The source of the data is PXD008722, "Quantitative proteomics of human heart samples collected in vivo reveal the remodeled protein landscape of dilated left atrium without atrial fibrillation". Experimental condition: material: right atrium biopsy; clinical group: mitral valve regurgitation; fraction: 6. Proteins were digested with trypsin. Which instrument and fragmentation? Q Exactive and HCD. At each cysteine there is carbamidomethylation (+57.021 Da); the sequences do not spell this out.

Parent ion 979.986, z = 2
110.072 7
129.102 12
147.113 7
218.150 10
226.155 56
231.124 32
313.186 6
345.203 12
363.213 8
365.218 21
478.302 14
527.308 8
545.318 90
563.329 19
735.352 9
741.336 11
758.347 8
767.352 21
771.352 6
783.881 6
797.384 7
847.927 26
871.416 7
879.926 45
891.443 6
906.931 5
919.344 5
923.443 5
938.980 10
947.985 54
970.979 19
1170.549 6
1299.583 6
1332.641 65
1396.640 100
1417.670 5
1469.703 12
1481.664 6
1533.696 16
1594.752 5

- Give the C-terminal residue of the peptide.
  Lysine, i.e. K.

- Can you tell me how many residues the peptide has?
  Residue count: 18.

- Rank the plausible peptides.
  LSPKHPESNTAGM[Oxidation]DIFAK, 0.99

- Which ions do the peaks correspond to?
  y1 = 147.113; y2 = 218.150; y3 = 365.218; y4 = 478.302; y7 = 797.384; y11 = 1170.549; y12 = 1299.583; y13 = 1396.640; y14 = 1533.696; y14++ = 767.352; y16++ = 879.926; y17++ = 923.443; b5 = 563.329; b14 = 1481.664; b14++ = 741.336; b15 = 1594.752; b16++ = 871.416; b17++ = 906.931; y1-H2O = 129.102; y13-CH4SO = 1332.641; y14-CH4SO = 1469.703; y14-CH4SO++ = 735.352; y14-H2O++ = 758.347; y16-CH4SO++ = 847.927; y17-CH4SO++ = 891.443; b5-H2O = 545.318; b14-CH4SO = 1417.670; precursor-CH4SO++ = 947.985; precursor-H2O++ = 970.979; PK internal = 226.155; SPK internal = 313.186; PKH internal = 363.213; imm. H = 110.072

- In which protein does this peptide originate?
  Chloride intracellular channel protein 4 (CLIC4, Q9Y696), residues 107 to 124.

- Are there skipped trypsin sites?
  The peptide has 1, after K4.

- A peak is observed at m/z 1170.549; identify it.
  The peak at m/z 1170.549 comes from y11, that is, the last 11 residues (SNTAGMDIFAK), charge 1+.